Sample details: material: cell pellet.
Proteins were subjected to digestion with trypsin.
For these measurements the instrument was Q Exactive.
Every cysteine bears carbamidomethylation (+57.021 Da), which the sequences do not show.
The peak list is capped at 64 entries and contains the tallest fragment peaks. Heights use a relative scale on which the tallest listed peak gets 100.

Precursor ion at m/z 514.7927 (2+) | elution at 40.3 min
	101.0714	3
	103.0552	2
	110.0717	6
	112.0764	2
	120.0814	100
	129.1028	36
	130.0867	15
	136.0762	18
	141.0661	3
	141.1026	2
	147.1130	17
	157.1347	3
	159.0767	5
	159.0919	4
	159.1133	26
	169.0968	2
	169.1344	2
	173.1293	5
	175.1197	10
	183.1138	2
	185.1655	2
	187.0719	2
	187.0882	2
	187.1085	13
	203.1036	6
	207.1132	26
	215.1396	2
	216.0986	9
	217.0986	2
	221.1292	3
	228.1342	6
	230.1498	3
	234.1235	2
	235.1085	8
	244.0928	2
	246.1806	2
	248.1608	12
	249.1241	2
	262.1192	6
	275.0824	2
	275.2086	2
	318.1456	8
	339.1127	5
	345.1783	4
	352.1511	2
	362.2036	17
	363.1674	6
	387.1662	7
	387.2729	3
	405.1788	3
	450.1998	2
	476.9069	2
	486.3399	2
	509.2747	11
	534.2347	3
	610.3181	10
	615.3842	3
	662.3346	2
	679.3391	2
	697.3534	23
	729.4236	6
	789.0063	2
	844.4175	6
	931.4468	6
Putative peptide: GEINEVLVR (strong)
Modified residues: none | Elemental formula: C44H77N13O15 | Theoretical neutral mass: 1027.5662 Da | Matched intensity: 6% | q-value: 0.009
Matched peaks:
	101.0714	3 = n/a
	103.0552	2 = n/a
	110.0717	6 = n/a
	112.0764	2 = n/a
	120.0814	100 = n/a
	129.1028	36 = n/a
	130.0867	15 = n/a
	136.0762	18 = n/a
	141.0661	3 = n/a
	141.1026	2 = n/a
	147.1130	17 = n/a
	157.1347	3 = n/a
	159.0767	5 = a2
	159.0919	4 = n/a
	159.1133	26 = n/a
	169.0968	2 = n/a
	169.1344	2 = n/a
	173.1293	5 = n/a
	175.1197	10 = y1
	183.1138	2 = n/a
	185.1655	2 = n/a
	187.0719	2 = b2
	187.0882	2 = n/a
	187.1085	13 = n/a
	203.1036	6 = n/a
	207.1132	26 = n/a
	215.1396	2 = n/a
	216.0986	9 = n/a
	217.0986	2 = n/a
	221.1292	3 = n/a
	228.1342	6 = n/a
	230.1498	3 = n/a
	234.1235	2 = n/a
	235.1085	8 = n/a
	244.0928	2 = n/a
	246.1806	2 = n/a
	248.1608	12 = n/a
	249.1241	2 = n/a
	262.1192	6 = n/a
	275.0824	2 = n/a
	275.2086	2 = n/a
	318.1456	8 = n/a
	339.1127	5 = n/a
	345.1783	4 = n/a
	352.1511	2 = n/a
	362.2036	17 = n/a
	363.1674	6 = n/a
	387.1662	7 = n/a
	387.2729	3 = y3
	405.1788	3 = n/a
	450.1998	2 = n/a
	476.9069	2 = n/a
	486.3399	2 = y4
	509.2747	11 = n/a
	534.2347	3 = n/a
	610.3181	10 = n/a
	615.3842	3 = y5
	662.3346	2 = n/a
	679.3391	2 = n/a
	697.3534	23 = n/a
	729.4236	6 = y6
	789.0063	2 = n/a
	844.4175	6 = n/a
	931.4468	6 = n/a
Probably co-isolated: VSFSTFNTK (2+, m/z 515.77): 147.1130 y1; 187.1085 b2; 248.1608 y2; 362.2036 y3; 509.2747 y4; 610.3181 y5; 697.3534 y6; 844.4175 y7